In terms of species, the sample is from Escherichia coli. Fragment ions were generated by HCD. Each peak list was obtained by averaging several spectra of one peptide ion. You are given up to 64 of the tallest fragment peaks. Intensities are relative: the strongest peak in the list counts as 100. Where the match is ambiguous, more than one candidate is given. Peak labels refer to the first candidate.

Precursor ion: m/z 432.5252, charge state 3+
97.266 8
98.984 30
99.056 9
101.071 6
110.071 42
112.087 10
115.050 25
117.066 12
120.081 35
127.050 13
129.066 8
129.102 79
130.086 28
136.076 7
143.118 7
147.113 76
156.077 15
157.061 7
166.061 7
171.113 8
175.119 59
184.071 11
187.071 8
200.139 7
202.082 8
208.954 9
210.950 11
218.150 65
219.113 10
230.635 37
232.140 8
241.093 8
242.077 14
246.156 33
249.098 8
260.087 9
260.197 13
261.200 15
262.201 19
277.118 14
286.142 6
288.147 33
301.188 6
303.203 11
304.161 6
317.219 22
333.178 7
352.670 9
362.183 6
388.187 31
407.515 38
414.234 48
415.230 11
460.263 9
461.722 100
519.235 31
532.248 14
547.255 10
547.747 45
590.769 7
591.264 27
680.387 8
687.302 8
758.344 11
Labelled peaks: 175.119 -> y1, 304.161 -> y2, 460.263 -> y3, 230.635 -> y3++, 288.147 -> y4++, 352.670 -> y5++, 388.187 -> y6++, 461.722 -> y7++, 519.235 -> y8++, 547.747 -> y9++, 591.264 -> y10++, 115.050 -> b2, 202.082 -> b3, 687.302 -> y5-NH3, 758.344 -> y6-NH3, 184.071 -> b3-H2O, 241.093 -> b4-H2O, 242.077 -> int(SGN(deam)-H2O), 260.087 -> int(SGN(deam)), 112.087 -> R-NH3 immonium, 120.081 -> F immonium
Peptide matches:
- GGSGN(deam)FAEDRER, firm, 99%
Mods: deamidation on N5 | Formula: C51H78N18O22 | Calculated monoisotopic mass: 1294.5538 Da | Cleavages seen: 10 of 11 | Species: Escherichia coli | Stretches of unproven order: none